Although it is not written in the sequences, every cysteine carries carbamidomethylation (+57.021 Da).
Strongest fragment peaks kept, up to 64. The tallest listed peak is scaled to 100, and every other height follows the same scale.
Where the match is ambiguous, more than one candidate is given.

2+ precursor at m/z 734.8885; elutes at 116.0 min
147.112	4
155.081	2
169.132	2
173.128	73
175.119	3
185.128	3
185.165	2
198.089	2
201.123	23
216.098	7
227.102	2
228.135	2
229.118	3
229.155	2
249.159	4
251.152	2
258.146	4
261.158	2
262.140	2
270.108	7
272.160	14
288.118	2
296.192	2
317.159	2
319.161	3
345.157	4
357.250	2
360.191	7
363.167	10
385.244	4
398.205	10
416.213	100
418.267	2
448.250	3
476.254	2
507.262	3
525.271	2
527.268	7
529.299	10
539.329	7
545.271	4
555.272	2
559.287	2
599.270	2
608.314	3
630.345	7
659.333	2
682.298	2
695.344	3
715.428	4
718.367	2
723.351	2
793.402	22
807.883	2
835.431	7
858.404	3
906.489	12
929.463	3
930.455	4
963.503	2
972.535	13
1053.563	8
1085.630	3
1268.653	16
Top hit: SIGGTFIYTLPGDK, probability 50% / SIGGTFIYTIPGDK, probability 50%
The sequence fits with Ile and with Leu.
Assigned peaks for the leading candidate: 147.11 (y1); 155.08 (PG internal); 173.13 (a2); 198.09 (GGT-H2O internal); 201.12 (b2); 216.10 (GGT internal); 228.14 (IGG internal); 258.15 (b3); 261.16 (FI internal); 262.14 (y2); 270.11 (PGD internal); 319.16 (y3); 363.17 (GGTF internal); 398.21 (b5-H2O); 416.21 (b5); 525.27 (TFIY internal); 529.30 (y5); 545.27 (b6-H2O); 630.35 (y6); 793.40 (y7); 906.49 (y8); 1053.56 (b10); 1268.65 (y12)
Probable co-eluting peptide: SIALIGEAPSIVATK [z=2] - 272.16 (b3); 385.24 (b4); 418.27 (y4); 972.54 (y10)

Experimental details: Digestion was done with trypsin. The spectra were recorded with HCD fragmentation.